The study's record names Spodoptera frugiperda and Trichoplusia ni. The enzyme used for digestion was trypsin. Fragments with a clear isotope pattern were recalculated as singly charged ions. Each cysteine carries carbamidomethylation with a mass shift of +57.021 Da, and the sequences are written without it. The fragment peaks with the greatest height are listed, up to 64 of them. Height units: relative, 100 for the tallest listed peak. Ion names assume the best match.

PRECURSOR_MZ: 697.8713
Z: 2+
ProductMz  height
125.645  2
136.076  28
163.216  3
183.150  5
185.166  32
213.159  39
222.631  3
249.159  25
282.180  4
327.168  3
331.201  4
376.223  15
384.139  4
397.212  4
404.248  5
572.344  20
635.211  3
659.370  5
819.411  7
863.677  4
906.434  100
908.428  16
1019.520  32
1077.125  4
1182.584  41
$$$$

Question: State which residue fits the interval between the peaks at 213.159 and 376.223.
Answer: Delta = 163.064; match: tyrosine (Y) (residue mass 163.063).

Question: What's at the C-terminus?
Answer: Lysine (K).

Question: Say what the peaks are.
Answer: {"906.434": "y(9)", "1182.584": "y(11)", "213.159": "b(2)", "1019.520": "y(10)", "185.166": "a(2)", "136.076": "imm(Y)", "572.344": "y(6)", "376.223": "b(3)", "819.411": "y(8)", "659.370": "y(7)", "404.248": "y(4)", "327.168": "internal PASA"}

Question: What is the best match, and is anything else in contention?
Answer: LVYISCSPASAVK
Posterior probability: 99%
Lower-ranked matches: none

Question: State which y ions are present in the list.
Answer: y4, y6, y7, y8, y9, y10 and y11.

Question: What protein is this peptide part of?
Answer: tRNA (uracil(54)-C(5))-methyltransferase (LOC113501986, A0A7E5WEK1, Trichoplusia ni), residues 513 to 525.

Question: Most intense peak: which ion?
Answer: At m/z 906.434: y(9), corresponding to the last 9 residues (SCSPASAVK), charge 1+.